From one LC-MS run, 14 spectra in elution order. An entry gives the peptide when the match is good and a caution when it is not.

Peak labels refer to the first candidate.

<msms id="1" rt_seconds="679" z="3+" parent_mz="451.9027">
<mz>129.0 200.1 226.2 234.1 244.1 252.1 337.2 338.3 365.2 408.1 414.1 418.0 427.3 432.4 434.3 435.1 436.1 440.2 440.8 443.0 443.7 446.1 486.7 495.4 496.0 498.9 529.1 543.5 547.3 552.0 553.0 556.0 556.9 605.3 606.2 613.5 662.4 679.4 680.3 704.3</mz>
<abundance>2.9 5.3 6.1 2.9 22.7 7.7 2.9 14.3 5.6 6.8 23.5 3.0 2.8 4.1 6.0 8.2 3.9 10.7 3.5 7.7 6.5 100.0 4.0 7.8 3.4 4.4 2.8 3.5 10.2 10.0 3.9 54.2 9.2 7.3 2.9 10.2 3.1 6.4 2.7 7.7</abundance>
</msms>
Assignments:
m/z 244.1: y2
m/z 338.3: y5²⁺
m/z 495.4: y8²⁺
m/z 552.0: y9²⁺
m/z 414.1: y10³⁺
m/z 252.1: b3
m/z 365.2: b4
m/z 679.4: b7
m/z 556.0: b10²⁺
m/z 226.2: y2-H2O
m/z 234.1: b3-H2O
m/z 446.1: p-H2O³⁺
m/z 680.3: b7 isotope
Candidates:
1) GGHIAKDC[+71.0371]KEPK (90%)

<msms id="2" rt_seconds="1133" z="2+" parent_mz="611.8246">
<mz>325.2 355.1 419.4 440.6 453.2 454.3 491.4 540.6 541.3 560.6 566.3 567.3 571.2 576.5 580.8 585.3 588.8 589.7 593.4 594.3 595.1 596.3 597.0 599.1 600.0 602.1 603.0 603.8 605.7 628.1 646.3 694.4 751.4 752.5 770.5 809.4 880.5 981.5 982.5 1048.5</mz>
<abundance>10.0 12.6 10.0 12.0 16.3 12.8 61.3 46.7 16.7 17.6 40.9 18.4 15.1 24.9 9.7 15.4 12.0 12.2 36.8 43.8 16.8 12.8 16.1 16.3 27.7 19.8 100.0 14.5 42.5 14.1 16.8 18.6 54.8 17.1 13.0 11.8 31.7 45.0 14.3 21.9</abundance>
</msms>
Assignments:
m/z 453.2: y3
m/z 566.3: y4
m/z 694.4: y5
m/z 751.4: y6
m/z 880.5: y7
m/z 981.5: y8
m/z 491.4: y8²⁺
m/z 540.6: y9²⁺
m/z 576.5: y10²⁺
m/z 770.5: b8
m/z 1048.5: b10
m/z 325.2: b4-H2O
m/z 603.0: p-H2O²⁺
m/z 567.3: y4 isotope
m/z 982.5: y8 isotope
Candidates:
1) AAVTEGKLYDR (99%)
Molecular formula: C53H87N15O18 | Monoisotopic mass: 1221.6354 Da | Matched intensity: 53%

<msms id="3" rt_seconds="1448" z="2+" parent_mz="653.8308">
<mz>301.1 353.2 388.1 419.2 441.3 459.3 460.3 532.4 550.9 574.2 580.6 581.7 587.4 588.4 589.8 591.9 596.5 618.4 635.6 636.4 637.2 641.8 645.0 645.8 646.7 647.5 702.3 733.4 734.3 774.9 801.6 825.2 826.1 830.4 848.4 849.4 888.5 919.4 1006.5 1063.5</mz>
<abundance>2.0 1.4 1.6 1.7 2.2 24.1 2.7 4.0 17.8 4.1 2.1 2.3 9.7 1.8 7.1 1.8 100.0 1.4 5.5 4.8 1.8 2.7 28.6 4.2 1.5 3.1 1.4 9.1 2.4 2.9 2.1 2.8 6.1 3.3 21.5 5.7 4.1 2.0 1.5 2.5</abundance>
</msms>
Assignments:
m/z 459.3: y5
m/z 574.2: y6
m/z 888.5: y8
m/z 596.5: y10²⁺
m/z 419.2: b3
m/z 733.4: b5
m/z 848.4: b6
m/z 919.4: b7
m/z 1006.5: b8
m/z 1063.5: b9
m/z 441.3: y5-H2O
m/z 830.4: b6-H2O
m/z 587.4: y10-H2O²⁺ or b4-H2O
m/z 645.0: p-H2O²⁺
m/z 460.3: y5 isotope
m/z 734.3: b5 isotope
m/z 849.4: b6 isotope
Candidates:
1) DFRWKDASGPK (99%)
Molecular formula: C59H87N17O17 | Monoisotopic mass: 1305.6466 Da | Matched intensity: 73%

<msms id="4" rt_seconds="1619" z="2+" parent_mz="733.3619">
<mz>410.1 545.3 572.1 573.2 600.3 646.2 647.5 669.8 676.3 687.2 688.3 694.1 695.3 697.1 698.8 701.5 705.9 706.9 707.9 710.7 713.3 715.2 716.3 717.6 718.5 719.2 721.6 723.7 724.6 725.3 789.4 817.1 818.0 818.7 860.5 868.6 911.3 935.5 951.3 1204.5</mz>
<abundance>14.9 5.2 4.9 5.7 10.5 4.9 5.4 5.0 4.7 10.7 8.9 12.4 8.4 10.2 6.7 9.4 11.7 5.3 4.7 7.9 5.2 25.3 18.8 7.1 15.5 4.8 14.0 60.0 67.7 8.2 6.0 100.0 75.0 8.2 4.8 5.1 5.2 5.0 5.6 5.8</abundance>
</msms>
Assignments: no ion series assigned
Candidates: no reliable match

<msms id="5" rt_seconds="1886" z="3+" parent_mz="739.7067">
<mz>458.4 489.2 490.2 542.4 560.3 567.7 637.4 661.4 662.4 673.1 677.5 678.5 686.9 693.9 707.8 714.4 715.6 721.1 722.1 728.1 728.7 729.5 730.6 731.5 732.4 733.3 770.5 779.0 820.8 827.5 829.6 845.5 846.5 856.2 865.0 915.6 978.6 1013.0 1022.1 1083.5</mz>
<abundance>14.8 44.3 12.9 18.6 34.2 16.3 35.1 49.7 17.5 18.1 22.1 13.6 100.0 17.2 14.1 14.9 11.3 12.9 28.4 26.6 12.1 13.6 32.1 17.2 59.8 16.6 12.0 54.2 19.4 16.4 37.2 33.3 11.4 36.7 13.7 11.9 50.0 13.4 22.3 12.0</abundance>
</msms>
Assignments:
m/z 489.2: y4
m/z 560.3: y5
m/z 661.4: y6
m/z 732.4: y7
m/z 845.5: y8
m/z 637.4: b12²⁺
m/z 686.9: b13²⁺
m/z 779.0: b15²⁺
m/z 829.6: b16²⁺
m/z 865.0: b17²⁺
m/z 978.6: b19²⁺
m/z 1022.1: b20²⁺
m/z 714.4: y7-H2O
m/z 827.5: y8-H2O
m/z 728.1: y13-H2O²⁺
m/z 915.6: y16-H2O²⁺
m/z 1013.0: b20-H2O²⁺
m/z 490.2: y4 isotope
m/z 662.4: y6 isotope
m/z 733.3: y7 isotope
m/z 846.5: y8 isotope
Candidates:
1) AVAAGNSC[+71.0371]RQEDVIATANLSR (90%)

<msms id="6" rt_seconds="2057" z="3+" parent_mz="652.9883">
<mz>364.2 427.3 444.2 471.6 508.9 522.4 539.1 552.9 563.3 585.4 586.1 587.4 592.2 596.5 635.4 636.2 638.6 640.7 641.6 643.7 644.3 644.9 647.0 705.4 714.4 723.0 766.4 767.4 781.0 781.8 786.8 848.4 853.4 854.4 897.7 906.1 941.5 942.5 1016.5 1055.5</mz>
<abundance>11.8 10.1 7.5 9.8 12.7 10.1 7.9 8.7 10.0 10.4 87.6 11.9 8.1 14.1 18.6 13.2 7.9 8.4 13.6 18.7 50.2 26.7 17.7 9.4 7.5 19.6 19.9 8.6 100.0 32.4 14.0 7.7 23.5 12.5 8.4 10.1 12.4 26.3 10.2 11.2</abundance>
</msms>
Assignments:
m/z 766.4: y6
m/z 853.4: y7
m/z 427.3: y7²⁺
m/z 1016.5: y8
m/z 508.9: y8²⁺
m/z 585.4: b6
m/z 941.5: b10
m/z 471.6: b10²⁺
m/z 552.9: b11²⁺
m/z 596.5: b12²⁺
m/z 906.1: b17²⁺
m/z 587.4: b12-H2O²⁺
m/z 647.0: p-H2O³⁺
m/z 767.4: y6 isotope
m/z 854.4: y7 isotope
Candidates:
1) AKASLNGADIYSGC[+71.0371]C[+71.0371]TLK (90%)

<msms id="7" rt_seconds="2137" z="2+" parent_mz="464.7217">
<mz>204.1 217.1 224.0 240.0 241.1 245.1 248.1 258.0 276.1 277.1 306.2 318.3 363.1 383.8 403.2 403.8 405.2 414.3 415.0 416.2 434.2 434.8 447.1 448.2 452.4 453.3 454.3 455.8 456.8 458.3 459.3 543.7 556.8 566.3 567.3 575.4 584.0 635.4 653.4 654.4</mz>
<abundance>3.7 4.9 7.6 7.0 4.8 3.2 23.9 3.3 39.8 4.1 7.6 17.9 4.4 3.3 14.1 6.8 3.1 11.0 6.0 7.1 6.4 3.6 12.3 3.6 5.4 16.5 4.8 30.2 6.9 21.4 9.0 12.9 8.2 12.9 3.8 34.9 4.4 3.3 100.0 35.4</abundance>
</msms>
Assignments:
m/z 306.2: y2
m/z 453.3: y3
m/z 566.3: y4
m/z 653.4: y5
m/z 414.3: y6²⁺
m/z 276.1: b2
m/z 363.1: b3
m/z 635.4: y5-H2O
m/z 318.3: y5-H2O²⁺
m/z 248.1: a2
m/z 455.8: p-H2O²⁺
m/z 454.3: y3 isotope
m/z 567.3: y4 isotope
m/z 654.4: y5 isotope
Candidates:
1) TC[+71.0371]SLFMR (90%)

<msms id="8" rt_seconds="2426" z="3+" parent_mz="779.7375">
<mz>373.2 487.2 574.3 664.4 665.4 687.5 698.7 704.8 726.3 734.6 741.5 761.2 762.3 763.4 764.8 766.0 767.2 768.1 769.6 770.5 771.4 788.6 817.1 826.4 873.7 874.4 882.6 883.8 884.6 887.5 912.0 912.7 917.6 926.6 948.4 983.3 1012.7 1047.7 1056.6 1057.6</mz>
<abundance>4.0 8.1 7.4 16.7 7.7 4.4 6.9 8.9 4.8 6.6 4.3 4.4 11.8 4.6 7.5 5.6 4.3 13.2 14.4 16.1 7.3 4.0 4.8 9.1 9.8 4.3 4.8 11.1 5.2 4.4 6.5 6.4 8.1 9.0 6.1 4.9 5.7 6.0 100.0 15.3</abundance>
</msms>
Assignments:
m/z 373.2: y3
m/z 487.2: y4
m/z 574.3: y5
m/z 687.5: y6
m/z 788.6: y7
m/z 887.5: y8
m/z 826.4: b15²⁺
m/z 882.6: b16²⁺
m/z 770.5: y7-H2O
m/z 873.7: b16-H2O²⁺
Candidates:
1) QINTLNHGEVVC[+71.0371]AVTISNPTR (90%)

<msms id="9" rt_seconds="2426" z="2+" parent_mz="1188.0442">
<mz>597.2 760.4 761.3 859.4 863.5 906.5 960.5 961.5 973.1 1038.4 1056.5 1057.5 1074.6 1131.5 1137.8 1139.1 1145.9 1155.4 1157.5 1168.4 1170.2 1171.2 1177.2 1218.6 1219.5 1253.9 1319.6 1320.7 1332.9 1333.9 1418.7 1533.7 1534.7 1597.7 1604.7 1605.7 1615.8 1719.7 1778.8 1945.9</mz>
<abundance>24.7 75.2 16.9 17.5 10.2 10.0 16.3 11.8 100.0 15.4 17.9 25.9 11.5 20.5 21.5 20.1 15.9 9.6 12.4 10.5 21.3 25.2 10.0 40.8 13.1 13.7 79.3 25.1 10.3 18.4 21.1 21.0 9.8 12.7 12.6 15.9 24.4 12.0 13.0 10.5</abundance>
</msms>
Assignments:
m/z 597.2: y4
m/z 760.4: y5
m/z 859.4: y6
m/z 960.5: y7
m/z 1074.6: y8
m/z 1131.5: y9
m/z 1218.6: y10
m/z 1319.6: y11
m/z 1418.7: y12
m/z 1533.7: y13
m/z 1604.7: y14
m/z 1719.7: y15
m/z 973.1: y17²⁺
m/z 1056.5: b10
m/z 1157.5: b11
m/z 1615.8: b16
m/z 1778.8: b17
m/z 1057.5: y8-NH3
m/z 1038.4: b10-H2O
m/z 1597.7: b16-H2O
m/z 761.3: y5 isotope
m/z 961.5: y7 isotope
m/z 1219.5: y10 isotope
m/z 1320.7: y11 isotope
m/z 1534.7: y13 isotope
Candidates:
1) ITSEPQDADVTSGNTVYFTC[+71.0371]R (90%)

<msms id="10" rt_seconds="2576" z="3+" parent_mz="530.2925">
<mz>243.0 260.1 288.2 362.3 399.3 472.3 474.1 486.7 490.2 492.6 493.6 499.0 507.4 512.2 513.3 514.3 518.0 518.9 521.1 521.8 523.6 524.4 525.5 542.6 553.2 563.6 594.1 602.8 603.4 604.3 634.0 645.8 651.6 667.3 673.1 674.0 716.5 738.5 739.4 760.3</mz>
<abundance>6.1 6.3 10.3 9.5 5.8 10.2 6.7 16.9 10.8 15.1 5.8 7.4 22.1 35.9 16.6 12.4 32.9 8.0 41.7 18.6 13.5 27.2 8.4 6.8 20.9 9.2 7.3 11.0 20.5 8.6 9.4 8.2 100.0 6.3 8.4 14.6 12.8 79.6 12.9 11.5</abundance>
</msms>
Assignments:
m/z 362.3: y3
m/z 490.2: y4
m/z 603.4: y5
m/z 716.5: y6
m/z 594.1: y10²⁺
m/z 651.6: y11²⁺
m/z 738.5: y12²⁺
m/z 288.2: b2
m/z 518.0: b4
m/z 760.3: b6
m/z 260.1: a2
m/z 472.3: y4-H2O or y8²⁺
m/z 524.4: p-H2O³⁺
m/z 518.9: b4 isotope
m/z 604.3: y5 isotope
Candidates:
1) IC[+71.0371]DDELILIKNTK (90%)

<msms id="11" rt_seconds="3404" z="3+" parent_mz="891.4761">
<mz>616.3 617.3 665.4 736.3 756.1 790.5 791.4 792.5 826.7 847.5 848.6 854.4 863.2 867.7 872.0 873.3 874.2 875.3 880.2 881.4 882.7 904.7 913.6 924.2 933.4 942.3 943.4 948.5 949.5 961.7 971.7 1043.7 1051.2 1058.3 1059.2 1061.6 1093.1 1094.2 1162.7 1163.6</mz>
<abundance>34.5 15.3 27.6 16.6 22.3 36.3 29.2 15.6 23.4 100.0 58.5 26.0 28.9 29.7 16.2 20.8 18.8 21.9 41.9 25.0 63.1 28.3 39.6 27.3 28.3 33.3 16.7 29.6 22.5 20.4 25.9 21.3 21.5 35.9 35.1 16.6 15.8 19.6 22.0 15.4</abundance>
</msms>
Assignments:
m/z 790.5: y7
m/z 847.5: y8
m/z 948.5: y9
m/z 1061.6: y10
m/z 1162.7: y11
m/z 756.1: b13²⁺
m/z 863.2: b15²⁺
m/z 913.6: b16²⁺
m/z 942.3: b17²⁺
m/z 1043.7: y10-H2O
m/z 904.7: b16-H2O²⁺
m/z 848.6: y8 isotope
m/z 949.5: y9 isotope
m/z 1163.6: y11 isotope
Candidates:
1) INISEGNC[+71.0371]PERIITLTGPTNAIFK (90%)

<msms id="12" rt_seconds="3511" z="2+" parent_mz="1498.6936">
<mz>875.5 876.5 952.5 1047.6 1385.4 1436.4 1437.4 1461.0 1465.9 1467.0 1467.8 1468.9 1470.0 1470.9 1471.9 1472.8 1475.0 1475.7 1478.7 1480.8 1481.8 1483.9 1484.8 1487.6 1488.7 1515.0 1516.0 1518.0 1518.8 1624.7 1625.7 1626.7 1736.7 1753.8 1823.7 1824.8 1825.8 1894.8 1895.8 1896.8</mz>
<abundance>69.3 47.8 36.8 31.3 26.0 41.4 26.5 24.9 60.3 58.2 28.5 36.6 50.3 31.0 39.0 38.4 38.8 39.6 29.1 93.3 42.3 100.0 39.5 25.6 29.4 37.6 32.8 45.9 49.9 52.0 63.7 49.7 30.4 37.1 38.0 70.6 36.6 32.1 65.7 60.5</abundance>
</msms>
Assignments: no ion series assigned
Candidates: unidentified

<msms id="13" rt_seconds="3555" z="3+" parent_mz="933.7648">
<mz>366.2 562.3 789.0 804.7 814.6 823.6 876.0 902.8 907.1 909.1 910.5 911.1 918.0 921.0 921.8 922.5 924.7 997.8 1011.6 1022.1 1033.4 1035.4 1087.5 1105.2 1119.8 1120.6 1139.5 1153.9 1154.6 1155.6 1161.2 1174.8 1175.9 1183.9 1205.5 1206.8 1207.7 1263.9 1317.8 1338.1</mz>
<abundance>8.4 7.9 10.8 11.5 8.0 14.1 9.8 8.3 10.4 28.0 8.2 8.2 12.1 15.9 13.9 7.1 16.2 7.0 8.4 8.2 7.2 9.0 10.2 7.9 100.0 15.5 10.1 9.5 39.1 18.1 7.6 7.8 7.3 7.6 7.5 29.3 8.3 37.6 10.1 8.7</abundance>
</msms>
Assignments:
m/z 1154.6: y10
m/z 1317.8: y11
m/z 789.0: y13²⁺
m/z 910.5: y15²⁺
m/z 997.8: y17²⁺
m/z 1119.8: y19²⁺
m/z 1206.8: y20²⁺
m/z 1263.9: y21²⁺
m/z 876.0: y22³⁺
m/z 823.6: b14²⁺
m/z 1205.5: b11-H2O
m/z 814.6: b14-H2O²⁺
m/z 1155.6: y10 isotope
Candidates:
1) SSVNC[+71.0371]PFSSQDMKYPSPFFVFGEK (90%)

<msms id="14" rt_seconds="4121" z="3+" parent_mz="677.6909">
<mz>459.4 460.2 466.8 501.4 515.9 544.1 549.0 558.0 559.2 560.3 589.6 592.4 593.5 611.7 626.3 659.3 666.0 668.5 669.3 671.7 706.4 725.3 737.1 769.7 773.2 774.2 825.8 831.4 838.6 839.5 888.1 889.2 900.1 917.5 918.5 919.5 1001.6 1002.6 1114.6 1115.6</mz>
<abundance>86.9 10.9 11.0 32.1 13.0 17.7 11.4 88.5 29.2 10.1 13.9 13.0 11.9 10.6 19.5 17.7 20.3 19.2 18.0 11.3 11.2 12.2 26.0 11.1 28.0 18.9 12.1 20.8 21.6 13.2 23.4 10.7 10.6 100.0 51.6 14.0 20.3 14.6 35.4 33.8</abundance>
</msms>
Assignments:
m/z 706.4: y6
m/z 917.5: y8
m/z 459.4: y8²⁺
m/z 515.9: y9²⁺
m/z 773.2: b7
m/z 1001.6: b9
m/z 501.4: b9²⁺
m/z 1114.6: b10
m/z 558.0: b10²⁺
m/z 737.1: b13²⁺
m/z 549.0: b10-H2O²⁺
m/z 671.7: p-H2O³⁺
m/z 918.5: y8 isotope
m/z 1002.6: b9 isotope
Candidates:
1) DGPRSFLLDLPNFPDLSK (90%)
Molecular formula: C93H143N23O28 | Monoisotopic mass: 2030.0473 Da | Matched intensity: 56%

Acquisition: Taxonomy: Mus musculus. Conditions of this sample: material: purified recombinant protein (ISM1-His); genotype: recombinant His-tagged Ism1; method: LC-MS, 6220 time-of-flight. Proteins were proteolysed with trypsin. Which fragmentation method? CID. Fragment masses are of low resolution, good to about 0.5 m/z.